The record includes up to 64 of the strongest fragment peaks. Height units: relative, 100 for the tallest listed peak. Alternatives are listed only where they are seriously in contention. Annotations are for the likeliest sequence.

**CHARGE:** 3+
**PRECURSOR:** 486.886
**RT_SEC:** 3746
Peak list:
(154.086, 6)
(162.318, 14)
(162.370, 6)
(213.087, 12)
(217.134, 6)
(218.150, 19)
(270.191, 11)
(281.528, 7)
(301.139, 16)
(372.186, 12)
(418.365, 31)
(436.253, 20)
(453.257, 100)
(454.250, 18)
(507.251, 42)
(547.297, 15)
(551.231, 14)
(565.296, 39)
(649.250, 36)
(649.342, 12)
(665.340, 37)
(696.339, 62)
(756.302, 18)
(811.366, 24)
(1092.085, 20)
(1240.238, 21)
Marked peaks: 218.150 (y2 +AK); 436.253 (y4 +AF); 565.296 (y5 +E); 696.339 (y6 +M); 811.366 (y7 +D); 270.191 (b2 +RL); 551.231 (b4 +S(ph)N); 453.257 (b4-H3PO4); 665.340 (b6-H3PO4); 213.087 (internal PD)
Candidate: RLS(ph)NPDMEAFAK - high
PTMs: phosphorylation on S3
Elemental formula: C59H96N17O22PS
Calculated mass: 1457.6374 Da

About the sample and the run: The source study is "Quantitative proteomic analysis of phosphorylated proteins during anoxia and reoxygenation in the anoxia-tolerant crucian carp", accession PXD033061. Sample: Carassius carassius. Sample details: material: brain; extract: phosphopeptides (TiO2 enrichment). The proteins were cleaved with trypsin. Instrument: Q Exactive.